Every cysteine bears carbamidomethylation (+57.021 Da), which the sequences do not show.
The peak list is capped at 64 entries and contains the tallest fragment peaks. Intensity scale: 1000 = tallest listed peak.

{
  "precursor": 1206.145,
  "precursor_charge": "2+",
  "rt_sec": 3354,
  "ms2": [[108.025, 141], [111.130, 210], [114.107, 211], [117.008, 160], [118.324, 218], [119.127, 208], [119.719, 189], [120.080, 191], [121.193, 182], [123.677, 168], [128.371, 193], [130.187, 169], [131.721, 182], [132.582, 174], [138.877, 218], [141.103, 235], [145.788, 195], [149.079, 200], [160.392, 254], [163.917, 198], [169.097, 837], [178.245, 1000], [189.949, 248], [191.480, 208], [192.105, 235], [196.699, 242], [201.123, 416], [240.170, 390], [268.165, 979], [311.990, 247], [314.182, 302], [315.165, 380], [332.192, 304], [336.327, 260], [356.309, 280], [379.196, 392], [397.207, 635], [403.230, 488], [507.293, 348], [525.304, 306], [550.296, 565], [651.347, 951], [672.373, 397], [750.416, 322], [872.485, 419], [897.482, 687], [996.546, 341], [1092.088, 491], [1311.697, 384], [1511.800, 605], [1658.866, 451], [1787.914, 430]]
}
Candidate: EVPAVKEFTVSDLVFVTFAQGK, probability 98%
Mods: none
Theoretical neutral mass: 2410.2784 Da
Observed mass: 2410.275 Da
Residues whose order the peaks leave open: E1-V2, P3-A4, V5-K6, T9-V10, S11-L13, Q20-K22
Labelled peaks: internal VPA at 268.165; y6 at 651.347; internal PA at 169.097; y8 at 897.482; b4 at 397.207; y14 at 1511.800; y5 at 550.296; y20(2+) at 1092.088; y4 at 403.230; y15 at 1658.866; y16 at 1787.914; a2 at 201.123; internal PAVKEF at 672.373; b4-H2O at 379.196; y12 at 1311.697; y3-NH3 at 315.165; y9 at 996.546; y7 at 750.416; internal PAVKE at 525.304; y3 at 332.192; y3-H2O at 314.182; internal PA-CO at 141.103; imm. F at 120.080

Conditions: Biological source: Prevotella intermedia ATCC 25611 = DSM 20706. Conditions of this sample: strain: ATCC 25611. Proteins were subjected to digestion with trypsin. For these measurements the instrument was Orbitrap Fusion Lumos.